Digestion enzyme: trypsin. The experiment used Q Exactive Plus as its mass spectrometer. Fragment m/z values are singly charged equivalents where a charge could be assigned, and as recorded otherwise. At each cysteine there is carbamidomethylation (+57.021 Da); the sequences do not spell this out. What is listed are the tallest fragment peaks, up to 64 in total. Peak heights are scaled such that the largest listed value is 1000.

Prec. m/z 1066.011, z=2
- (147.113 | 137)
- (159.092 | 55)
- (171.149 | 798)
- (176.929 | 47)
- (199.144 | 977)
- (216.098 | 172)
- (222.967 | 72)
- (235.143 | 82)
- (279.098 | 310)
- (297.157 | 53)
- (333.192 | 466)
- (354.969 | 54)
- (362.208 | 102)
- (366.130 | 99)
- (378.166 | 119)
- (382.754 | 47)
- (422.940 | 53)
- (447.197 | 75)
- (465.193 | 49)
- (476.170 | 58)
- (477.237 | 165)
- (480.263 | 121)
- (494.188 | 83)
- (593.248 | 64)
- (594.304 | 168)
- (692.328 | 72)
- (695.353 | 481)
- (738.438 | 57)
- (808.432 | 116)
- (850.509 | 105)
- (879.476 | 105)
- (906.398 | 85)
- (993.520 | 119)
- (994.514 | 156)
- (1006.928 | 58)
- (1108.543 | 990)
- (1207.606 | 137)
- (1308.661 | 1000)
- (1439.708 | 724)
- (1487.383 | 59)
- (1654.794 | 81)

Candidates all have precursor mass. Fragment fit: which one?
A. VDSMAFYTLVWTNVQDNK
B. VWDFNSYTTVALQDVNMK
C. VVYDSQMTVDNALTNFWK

Option C: VVYDSQMTVDNALTNFWK.

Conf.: 99%
Annotation: 147.113: y1+, 333.192: y2+, 480.263: y3+, 594.304: y4+, 695.353: y5+, 808.432: y6+, 879.476: y7+, 993.520: y8+, 1108.543: y9+, 1207.606: y10+, 1308.661: y11+, 1439.708: y12+, 1654.794: y14+, 199.144: b2+, 362.208: b3+, 477.237: b4+, 692.328: b6+, 906.398: b8-H2O+, 171.149: a2+, 216.098: int(SQ), 279.098: int(YD), 366.130: int(YDS), 378.166: int(VYD), 494.188: int(YDSQ), 159.092: imm. W